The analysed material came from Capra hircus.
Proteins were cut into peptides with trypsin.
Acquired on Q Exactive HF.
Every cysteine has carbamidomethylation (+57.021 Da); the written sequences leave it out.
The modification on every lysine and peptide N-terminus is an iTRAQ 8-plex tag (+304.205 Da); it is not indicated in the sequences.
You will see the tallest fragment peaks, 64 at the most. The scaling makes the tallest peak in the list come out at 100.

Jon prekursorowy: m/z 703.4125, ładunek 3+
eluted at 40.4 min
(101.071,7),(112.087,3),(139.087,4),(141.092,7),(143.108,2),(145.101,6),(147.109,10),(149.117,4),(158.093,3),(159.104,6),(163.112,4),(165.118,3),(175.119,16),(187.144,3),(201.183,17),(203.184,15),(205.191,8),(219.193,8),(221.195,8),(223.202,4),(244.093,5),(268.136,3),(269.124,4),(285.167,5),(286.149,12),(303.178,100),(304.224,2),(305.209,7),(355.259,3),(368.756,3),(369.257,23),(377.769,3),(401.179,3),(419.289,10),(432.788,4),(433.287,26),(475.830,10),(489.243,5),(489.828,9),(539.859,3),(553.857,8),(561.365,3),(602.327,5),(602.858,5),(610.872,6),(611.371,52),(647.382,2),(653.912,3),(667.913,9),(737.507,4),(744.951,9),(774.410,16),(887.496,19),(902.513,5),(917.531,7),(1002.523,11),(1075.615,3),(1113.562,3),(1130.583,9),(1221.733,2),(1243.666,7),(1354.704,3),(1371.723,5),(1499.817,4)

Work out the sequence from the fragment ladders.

Precursor (3+) at m/z 703.4125: neutral mass 2107.216 Da.

y series, read from the C-terminus, starting from water plus a proton (19.018):
y1 175.119: +156.101 = R
y2 303.178: +128.059 = Q
y? 489.243: +186.065 = a mass that would fit W, or A + D, or E + G
y? 602.327: +113.084 = L/I
y? 774.410: +172.083 = a mass that would fit A + T
y? 887.496: +113.086 = L/I
y? 1002.523: +115.027 = D
y? 1130.583: +128.060 = Q
y? 1243.666: +113.083 = L/I
y? 1371.723: +128.057 = Q
Intact peptide (MH+) less the final y ion: 736.50 = K(+304.21) with the terminal +304.21

b ions read from the N-terminal end; the starting point is a proton (1.007):
b1 737.507: +736.500 = K(+304.21) with the terminal +304.21
b? 1221.733: +484.226 = an unassigned stretch

The steps fix KQLQDL<gap 172.083>L<gap 186.065>QR, where a mass stands for residues that they leave open. Mass does not tell L from I, so L stands for either.

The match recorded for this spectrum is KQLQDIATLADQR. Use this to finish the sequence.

172.083: AT, 172.085 by calculation
186.065: AD, 186.064 by calculation
Peptide mass: 2107.221 Da (calculated).

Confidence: 99%
Peaks accounted for: y1 (175.119); y2 (303.178); y4 (489.243); y5 (602.327); y7 (774.410); y8 (887.496); y9 (1002.523); y10 (1130.583); y11 (1243.666); y12 (1371.723); b1 (737.507); b1^2 (369.257); b2^2 (433.287); b3^2 (489.828); b4^2 (553.857); b5 (1221.733); b5^2 (611.371); b6^2 (667.913); y1-NH3 (158.093); y2-H2O (285.167); y2-NH3 (286.149); y3-NH3 (401.179); y10-NH3 (1113.562); y12-NH3 (1354.704); b5-NH3^2 (602.858); b8-H2O^2 (744.951); int(QD) (244.093); imm. Q (101.071); imm. R-NH3 (112.087)